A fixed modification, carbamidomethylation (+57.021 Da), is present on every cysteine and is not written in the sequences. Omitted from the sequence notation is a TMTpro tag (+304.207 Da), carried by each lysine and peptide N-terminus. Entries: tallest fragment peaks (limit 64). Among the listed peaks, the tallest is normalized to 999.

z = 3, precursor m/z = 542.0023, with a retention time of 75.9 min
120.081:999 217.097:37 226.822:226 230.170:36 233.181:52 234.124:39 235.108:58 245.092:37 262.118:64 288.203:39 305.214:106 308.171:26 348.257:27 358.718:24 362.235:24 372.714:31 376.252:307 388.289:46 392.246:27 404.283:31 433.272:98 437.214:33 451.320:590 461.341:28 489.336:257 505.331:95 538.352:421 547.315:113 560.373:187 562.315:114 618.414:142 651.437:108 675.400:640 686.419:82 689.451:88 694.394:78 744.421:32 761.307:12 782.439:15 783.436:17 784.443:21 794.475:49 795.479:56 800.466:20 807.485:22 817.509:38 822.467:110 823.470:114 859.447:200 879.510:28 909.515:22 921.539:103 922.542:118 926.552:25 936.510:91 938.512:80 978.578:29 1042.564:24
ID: SLLAQLDQK [confident]
Mods: only the fixed ones; Elemental formula: C60[13C]14H128N14[15N]4O21; Precursor error: -0.1 ppm; Matched intensity: 17%; Backbone bonds with an ion: 6 of 8; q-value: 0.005; Neutral mass: 1622.985 Da
Assignments: 305.214 is intact tag | 392.246 is b(1) | 451.320 is y(1) | 505.331 is b(2) | 618.414 is b(3) | 689.451 is b(4) | 807.485 is y(4) | 817.509 is b(5)
Probably mixed in: AIADFNFSK, 3+, precursor 540.98. Ions: 489.336 is b(2) | 538.352 is y(2) | 560.373 is b(3) | 675.400 is b(4) | 822.467 is b(5) | 936.510 is b(6)

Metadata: enzyme=trypsin. What were the spectra measured on? Orbitrap Fusion Lumos.